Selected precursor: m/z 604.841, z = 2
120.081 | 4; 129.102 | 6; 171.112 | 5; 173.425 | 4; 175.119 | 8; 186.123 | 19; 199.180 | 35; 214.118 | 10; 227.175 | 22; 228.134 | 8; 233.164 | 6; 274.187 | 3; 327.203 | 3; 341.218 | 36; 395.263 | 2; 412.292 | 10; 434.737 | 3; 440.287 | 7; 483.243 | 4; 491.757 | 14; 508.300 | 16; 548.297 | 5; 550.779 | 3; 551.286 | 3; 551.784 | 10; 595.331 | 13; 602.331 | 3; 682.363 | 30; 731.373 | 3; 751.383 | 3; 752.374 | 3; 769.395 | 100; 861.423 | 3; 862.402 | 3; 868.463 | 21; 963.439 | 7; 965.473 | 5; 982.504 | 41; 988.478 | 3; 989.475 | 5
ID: LLNVSSSPHVR
Confidence: 99%
Lower-ranked matches: n/a
Formula: C52H89N17O16; Calculated monoisotopic mass: 1207.6673 Da; Explained intensity: 86%; Backbone bonds with an ion: 9 of 10; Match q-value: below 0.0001; Neutral mass: 1207.667 Da
Peak identities:
175.119 y1 +R
274.187 y2 +V
508.300 y4 +PH
595.331 y5 +S
682.363 y6 +S
769.395 y7 +S
868.463 y8 +V
434.737 y8 2+
982.504 y9 +N
491.757 y9 2+
548.297 y10 2+ +L
227.175 b2 +LL
341.218 b3 +N
440.287 b4 +V
751.383 y7-H2O
752.374 y7-NH3
965.473 y9-NH3
483.243 y9-NH3 2+
199.180 a2
412.292 a4
186.123 internal NV-CO
214.118 internal NV
228.134 internal LN
327.203 internal LNV

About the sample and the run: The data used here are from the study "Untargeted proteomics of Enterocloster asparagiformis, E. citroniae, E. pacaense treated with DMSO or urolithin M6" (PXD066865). Experimental condition: material: cell lysate; treatment: vehicle (DMSO); time: 4 h. The protein sample was treated with trypsin for digestion. Note that the instrument was Orbitrap Fusion.